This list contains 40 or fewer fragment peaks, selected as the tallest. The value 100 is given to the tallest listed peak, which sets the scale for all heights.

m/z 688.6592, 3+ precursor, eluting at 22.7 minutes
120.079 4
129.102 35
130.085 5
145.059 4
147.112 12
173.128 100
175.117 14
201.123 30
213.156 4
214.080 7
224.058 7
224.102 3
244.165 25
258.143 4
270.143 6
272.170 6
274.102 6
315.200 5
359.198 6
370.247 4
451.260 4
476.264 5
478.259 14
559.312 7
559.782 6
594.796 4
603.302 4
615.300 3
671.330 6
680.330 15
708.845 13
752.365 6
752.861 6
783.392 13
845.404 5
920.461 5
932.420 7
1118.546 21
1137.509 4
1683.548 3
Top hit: SLSSGESGPGSPTHSHSLSPR (prob. 99%)
Modified residues: none; Molecular formula: C84H134N28O33; Share of listed intensity explained: 66%; Bond coverage: 13 of 20; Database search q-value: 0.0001; Protein match: Microtubule-associated serine/threonine-protein kinase 2 (Mast2, Q60592); Protein positions: 1192-1212; Taxon: Mus musculus; Order not fixed by the main ion series: S1-L2, G5-E6, P9-G10, P12-T13, S15-H16, S17-L18
Fragment annotation: 145.059 int(SG), 173.128 a2, 175.117 y1, 201.123 b2, 270.143 b3-H2O, 272.170 y2, 274.102 int(SGE), 359.198 y3, 559.312 y5, 559.782 y10²⁺, 594.796 y11-NH3²⁺, 603.302 y11²⁺, 671.330 y13-H2O²⁺, 680.330 y13²⁺, 708.845 y14²⁺, 752.365 y15²⁺, 752.861 y15²⁺+i, 783.392 y7, 845.404 y17²⁺, 920.461 y8, 932.420 y19²⁺, 1118.546 y10

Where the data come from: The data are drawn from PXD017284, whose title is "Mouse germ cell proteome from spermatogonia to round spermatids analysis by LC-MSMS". Derived from Mus musculus. Recorded for this sample: material: male germ cells; fraction: fraction 2. Digestion enzyme: trypsin. MS instrument: Q Exactive HF | fragmentation: HCD.